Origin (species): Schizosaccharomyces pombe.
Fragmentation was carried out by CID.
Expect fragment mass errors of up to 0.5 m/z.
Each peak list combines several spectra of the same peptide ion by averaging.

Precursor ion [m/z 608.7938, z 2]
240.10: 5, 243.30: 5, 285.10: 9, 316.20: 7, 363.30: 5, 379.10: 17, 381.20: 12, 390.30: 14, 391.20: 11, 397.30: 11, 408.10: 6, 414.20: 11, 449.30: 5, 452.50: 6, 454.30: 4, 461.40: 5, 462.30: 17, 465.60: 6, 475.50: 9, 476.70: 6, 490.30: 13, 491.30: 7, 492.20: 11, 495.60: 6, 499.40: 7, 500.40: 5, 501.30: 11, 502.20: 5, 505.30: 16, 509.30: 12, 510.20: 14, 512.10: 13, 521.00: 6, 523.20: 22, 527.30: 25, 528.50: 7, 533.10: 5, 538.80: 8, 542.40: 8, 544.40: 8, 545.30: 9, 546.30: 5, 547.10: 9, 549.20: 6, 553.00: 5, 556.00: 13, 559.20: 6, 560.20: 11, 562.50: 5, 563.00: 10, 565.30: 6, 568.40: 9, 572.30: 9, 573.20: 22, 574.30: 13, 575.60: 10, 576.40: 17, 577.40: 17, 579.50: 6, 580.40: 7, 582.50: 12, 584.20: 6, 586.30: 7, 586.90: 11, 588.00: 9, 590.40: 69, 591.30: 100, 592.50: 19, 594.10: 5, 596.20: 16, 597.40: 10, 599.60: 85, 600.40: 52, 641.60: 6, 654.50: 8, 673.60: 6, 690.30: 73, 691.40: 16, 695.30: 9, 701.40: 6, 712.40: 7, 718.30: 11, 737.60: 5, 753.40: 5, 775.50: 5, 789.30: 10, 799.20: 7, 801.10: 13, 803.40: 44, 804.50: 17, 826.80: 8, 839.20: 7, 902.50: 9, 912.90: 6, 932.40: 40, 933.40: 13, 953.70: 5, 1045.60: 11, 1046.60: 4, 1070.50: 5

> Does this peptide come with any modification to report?
None to report.

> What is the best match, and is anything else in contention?
GNIEINADNEK
Estimated confidence: 99%

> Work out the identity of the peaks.
390.30 (y(3)); 505.30 (y(4)); 576.40 (y(5)); 690.30 (y(6)); 803.40 (y(7)); 932.40 (y(8)); 1045.60 (y(9)); 285.10 (b(3)); 414.20 (b(4)); 527.30 (b(5)); 712.40 (b(7)); 1070.50 (b(10)); 509.30 (b(5)-H2O); 599.60 (parent-H2O^2); 691.40 (y(6) iso1); 804.50 (y(7) iso1); 933.40 (y(8) iso1); 1046.60 (y(9) iso1)

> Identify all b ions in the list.
b3, b4, b5, b7 and b10.